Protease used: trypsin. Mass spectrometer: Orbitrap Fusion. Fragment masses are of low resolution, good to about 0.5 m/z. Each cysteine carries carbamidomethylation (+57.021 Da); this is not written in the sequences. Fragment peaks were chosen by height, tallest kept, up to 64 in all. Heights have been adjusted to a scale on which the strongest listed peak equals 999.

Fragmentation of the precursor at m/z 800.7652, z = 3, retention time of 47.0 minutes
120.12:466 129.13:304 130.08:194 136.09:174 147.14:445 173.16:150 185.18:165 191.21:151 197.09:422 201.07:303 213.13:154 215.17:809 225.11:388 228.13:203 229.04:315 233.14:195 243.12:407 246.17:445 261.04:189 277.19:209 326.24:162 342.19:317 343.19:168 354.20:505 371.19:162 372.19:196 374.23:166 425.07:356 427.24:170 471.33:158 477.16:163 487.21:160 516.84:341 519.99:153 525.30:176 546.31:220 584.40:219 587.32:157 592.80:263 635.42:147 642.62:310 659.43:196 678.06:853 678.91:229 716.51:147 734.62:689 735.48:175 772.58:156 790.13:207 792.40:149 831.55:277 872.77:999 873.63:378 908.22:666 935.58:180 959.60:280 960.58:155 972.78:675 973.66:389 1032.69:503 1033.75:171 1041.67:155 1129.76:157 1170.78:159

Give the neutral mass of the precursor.
The value is 2399.274 Da, the product of (m/z − 1.00728) and 3.

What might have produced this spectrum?
NNILEKDNNEIAPYIITALGGK
Reliability: 99%

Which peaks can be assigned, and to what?
y10 1032.69, y1 147.14, y3-H2O 243.12, y10++ 516.84, b3 342.19, b2 229.04, y1-H2O 129.13, a2 201.07, b10++ 592.80, y6 546.31, b5 584.40, y7 659.43, y3 261.04, y9 935.58, immonium Y 136.09, y10 M+1 1033.75, y5-H2O or a4 427.24, y4 374.23, b8++ 471.33, y8 772.58

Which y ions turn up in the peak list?
y1, y3, y4, y6, y7, y8, y9 and y10.

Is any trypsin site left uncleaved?
1, after K6.

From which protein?
PTS system glucose-specific EIICB component (ptsG, P57437), residues 391 to 412.

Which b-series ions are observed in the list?
b2, b3, b5, b8 and b10.